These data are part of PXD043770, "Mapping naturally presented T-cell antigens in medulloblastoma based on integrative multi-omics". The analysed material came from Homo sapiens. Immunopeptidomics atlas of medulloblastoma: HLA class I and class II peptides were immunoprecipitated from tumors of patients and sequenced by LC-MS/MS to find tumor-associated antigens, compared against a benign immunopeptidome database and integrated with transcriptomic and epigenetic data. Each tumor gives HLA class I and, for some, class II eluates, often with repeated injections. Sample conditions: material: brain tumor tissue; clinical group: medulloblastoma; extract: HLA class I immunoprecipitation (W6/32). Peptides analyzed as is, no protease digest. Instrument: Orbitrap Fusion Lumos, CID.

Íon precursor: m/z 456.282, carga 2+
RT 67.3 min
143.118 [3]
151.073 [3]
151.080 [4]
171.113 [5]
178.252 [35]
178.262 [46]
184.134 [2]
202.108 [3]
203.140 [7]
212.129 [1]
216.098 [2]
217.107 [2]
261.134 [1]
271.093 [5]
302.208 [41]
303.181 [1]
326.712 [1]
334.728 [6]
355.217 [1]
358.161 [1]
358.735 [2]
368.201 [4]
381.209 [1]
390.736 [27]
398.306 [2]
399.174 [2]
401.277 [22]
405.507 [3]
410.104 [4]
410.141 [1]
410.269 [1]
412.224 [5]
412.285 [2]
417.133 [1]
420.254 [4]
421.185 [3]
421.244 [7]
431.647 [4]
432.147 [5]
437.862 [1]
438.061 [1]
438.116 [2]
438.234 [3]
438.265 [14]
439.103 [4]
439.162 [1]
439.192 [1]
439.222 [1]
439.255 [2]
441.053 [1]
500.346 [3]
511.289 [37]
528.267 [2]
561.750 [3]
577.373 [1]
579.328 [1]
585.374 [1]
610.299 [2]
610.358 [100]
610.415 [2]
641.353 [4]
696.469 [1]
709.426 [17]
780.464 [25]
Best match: SQPVVVVAI, probability 99%
Modified residues: none
Molecular formula: C42H74N10O12
Monoisotopic mass: 910.5488 Da
Explained intensity: 54%
Backbone bonds with an ion: 6 of 8
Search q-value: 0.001
Precursor neutral mass: 910.549 Da
Order taken from the database: S1-Q2, P3-V4
Assigned peaks: 203.14 -> y2, 302.21 -> y3, 401.28 -> y4, 500.35 -> y5, 696.47 -> y7, 216.10 -> b2, 412.22 -> b4, 511.29 -> b5, 610.36 -> b6, 709.43 -> b7, 780.46 -> b8, 143.12 -> internal VA-CO, 171.11 -> internal VA